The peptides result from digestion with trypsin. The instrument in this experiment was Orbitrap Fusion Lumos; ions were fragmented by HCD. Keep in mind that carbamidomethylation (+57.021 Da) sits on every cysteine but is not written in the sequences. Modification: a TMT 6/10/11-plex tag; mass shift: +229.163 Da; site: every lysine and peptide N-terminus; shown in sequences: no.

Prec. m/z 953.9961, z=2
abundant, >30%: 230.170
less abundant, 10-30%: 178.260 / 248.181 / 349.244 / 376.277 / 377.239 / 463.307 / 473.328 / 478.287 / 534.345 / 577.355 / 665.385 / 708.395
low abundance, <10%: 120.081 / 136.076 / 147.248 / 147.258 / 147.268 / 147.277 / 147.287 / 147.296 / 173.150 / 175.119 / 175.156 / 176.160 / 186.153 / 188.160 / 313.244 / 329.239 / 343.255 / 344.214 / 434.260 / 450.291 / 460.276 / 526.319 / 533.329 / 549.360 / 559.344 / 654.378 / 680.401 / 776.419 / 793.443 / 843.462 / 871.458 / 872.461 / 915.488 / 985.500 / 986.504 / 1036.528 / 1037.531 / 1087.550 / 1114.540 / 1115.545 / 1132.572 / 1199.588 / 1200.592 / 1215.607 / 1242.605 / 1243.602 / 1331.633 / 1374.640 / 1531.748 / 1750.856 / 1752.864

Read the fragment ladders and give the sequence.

Taking the precursor at m/z 953.9961 with its charge of 2+, we get a neutral mass of 1905.978 Da.

With water plus a proton (19.018) as the starting point, the y ladder from the C-terminus reads:
y1 376.277: +357.259 = K(+229.16)
y2 463.307: +87.030 = S
y3 534.345: +71.038 = A
y4 665.385: +131.040 = M
y5 793.443: +128.058 = Q
y7 1036.528: +243.085 = a gap that fits D + Q, or E + N, or G + W (order open)
y8 1199.588: +163.060 = Y
From the last y ion up to MH+: 707.40 = an unresolved gap

b series (read from the N-terminus; start 1.007, a proton):
b1 377.239: +376.232 = F with the terminal +229.16
b2 478.287: +101.048 = T
b3 577.355: +99.068 = V
b4 708.395: +131.040 = M
b5 871.458: +163.063 = Y
b6 985.500: +114.042 = N
b7 1114.540: +129.040 = E
b8 1242.605: +128.065 = Q

The peptide FTVMYNEQMASK is the match, with a theoretical mass of 1905.973 Da.

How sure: 99%
Matched peaks:
ion	m/z
imm F	120.081
imm Y	136.076
cleaved tag	230.170
a(1)	349.244
y(1)	376.277
b(1)	377.239
a(2)	450.291
b(2)-H2O	460.276
y(2)	463.307
b(2)	478.287
y(3)	534.345
a(3)	549.360
b(3)-H2O	559.344
b(3)	577.355
y(4)	665.385
a(4)	680.401
b(4)	708.395
y(5)-NH3	776.419
y(5)	793.443
a(5)	843.462
b(5)	871.458
b(5) isotope	872.461
b(6)	985.500
b(6) isotope	986.504
y(7)	1036.528
b(7)	1114.540
y(8)	1199.588
b(8)	1242.605